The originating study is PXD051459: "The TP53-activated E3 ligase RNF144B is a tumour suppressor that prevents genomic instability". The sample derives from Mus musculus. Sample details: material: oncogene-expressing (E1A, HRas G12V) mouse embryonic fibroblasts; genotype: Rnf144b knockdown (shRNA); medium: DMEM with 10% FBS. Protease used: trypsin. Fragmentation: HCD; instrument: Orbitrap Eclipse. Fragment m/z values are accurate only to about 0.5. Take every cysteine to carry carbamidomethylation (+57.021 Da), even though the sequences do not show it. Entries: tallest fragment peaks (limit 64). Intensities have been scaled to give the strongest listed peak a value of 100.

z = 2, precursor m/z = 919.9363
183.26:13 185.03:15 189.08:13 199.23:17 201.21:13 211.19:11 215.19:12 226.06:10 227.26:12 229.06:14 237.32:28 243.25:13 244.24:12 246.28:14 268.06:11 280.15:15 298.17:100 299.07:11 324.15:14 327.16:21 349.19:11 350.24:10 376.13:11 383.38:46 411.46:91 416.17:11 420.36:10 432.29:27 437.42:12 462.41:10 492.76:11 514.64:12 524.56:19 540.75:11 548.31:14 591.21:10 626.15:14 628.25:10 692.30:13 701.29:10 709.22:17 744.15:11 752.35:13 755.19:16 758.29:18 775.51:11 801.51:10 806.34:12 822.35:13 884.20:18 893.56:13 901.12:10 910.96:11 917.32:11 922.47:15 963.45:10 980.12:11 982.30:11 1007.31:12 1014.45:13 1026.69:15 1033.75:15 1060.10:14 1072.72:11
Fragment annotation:
- 246.28: y2 +VK
- 432.29: y4 +N(deam)A
- 692.30: y6 +ME
- 806.34: y7 +N
- 185.03: b2 +SP
- 298.17: b3 +L
- 411.46: b4 +I
- 524.56: b5 +I
- 1033.75: b9
- 280.15: b3-H2O
- 383.38: a4
- 910.96: precursor-H2O(2+)
Possible identities:
* SPLIIFSDCNMEN(deam)AVK	leaning, 80%
Neutral mass: 1837.858 Da